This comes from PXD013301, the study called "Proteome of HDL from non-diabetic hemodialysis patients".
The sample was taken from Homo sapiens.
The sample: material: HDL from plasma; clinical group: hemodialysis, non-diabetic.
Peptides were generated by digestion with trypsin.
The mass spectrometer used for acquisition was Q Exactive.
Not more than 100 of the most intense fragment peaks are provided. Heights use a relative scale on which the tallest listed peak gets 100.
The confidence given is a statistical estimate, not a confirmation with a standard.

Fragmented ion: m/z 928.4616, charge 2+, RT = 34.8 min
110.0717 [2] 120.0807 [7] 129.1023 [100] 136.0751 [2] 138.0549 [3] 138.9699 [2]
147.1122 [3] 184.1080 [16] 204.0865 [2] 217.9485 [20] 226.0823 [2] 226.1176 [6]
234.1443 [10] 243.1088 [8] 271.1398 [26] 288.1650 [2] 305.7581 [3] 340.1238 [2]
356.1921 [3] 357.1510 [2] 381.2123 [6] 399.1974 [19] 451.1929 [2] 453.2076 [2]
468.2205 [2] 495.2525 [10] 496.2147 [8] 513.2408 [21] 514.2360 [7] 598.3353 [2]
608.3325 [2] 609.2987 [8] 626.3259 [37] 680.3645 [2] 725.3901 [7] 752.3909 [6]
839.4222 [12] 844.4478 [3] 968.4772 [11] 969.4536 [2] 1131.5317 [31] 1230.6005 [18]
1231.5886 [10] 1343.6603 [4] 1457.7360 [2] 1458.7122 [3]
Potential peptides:
- (cam)-VNQNLVYESGSLNFSK | likely
Neutral mass: 1854.909 Da
Annotation: 147.11 is y1 +K; 234.14 is y2 +S; 381.21 is y3 +F; 495.25 is y4 +N; 608.33 is y5 +L; 752.39 is y7 +GS; 839.42 is y8 +S; 968.48 is y9 +E; 1131.53 is y10 +Y; 1230.60 is y11 +V; 1343.66 is y12 +L; 1457.74 is y13 +N; 271.14 is b2 +(cam)-VN; 399.20 is b3 +Q; 513.24 is b4 +N; 626.33 is b5 +L; 725.39 is b6 +V; 496.21 is b4-NH3; 609.30 is b5-NH3; 129.10 is a1; 243.11 is internal NQ; 356.19 is internal QNL; 357.15 is internal NQN; 120.08 is imm F; 136.08 is imm Y